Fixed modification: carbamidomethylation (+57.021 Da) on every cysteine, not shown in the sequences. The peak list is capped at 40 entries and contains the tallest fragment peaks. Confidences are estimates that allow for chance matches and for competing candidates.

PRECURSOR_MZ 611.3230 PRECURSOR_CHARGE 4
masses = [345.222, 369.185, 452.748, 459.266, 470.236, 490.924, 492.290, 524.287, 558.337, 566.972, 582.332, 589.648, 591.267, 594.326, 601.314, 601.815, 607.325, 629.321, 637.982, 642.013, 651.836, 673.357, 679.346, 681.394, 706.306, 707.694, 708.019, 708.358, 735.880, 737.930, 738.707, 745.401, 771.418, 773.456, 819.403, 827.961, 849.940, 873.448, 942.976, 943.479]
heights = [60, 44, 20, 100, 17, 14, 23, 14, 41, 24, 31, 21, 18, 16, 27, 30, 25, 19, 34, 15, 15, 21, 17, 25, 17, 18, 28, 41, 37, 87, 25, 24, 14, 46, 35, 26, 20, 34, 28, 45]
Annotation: y3 345.222; y4 459.266; y5 558.337; y6 673.357; y8 873.448; y11^2+ 601.314; y14^2+ 771.418; y15^2+ 827.961; b12^2+ 735.880; b12^3+ 490.924; b14^2+ 849.940; b14^3+ 566.972; b16^2+ 942.976; y11^2+ isotope 601.815; b16^2+ isotope 943.479
Assignment: TKYEHELALRQTVEADVNGLR
Probability correct: 0.99
Modifications: none; Monoisotopic mass: 2441.2663 Da; Intensity explained: 44%; Bond coverage: 10 of 20; Source protein: Keratin, type I cytoskeletal 16 (KRT16, P08779); Protein positions: 204-224; Taxon: Homo sapiens; Measured neutral mass: 2441.263 Da

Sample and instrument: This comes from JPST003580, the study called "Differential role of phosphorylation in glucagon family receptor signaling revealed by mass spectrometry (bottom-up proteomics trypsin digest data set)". The sample material stems from Homo sapiens. Conditions of this sample: strain: FreeStyle 293-F; material: cells; treatment: vehicle (DMSO); time: 10 min. The sample was digested using trypsin.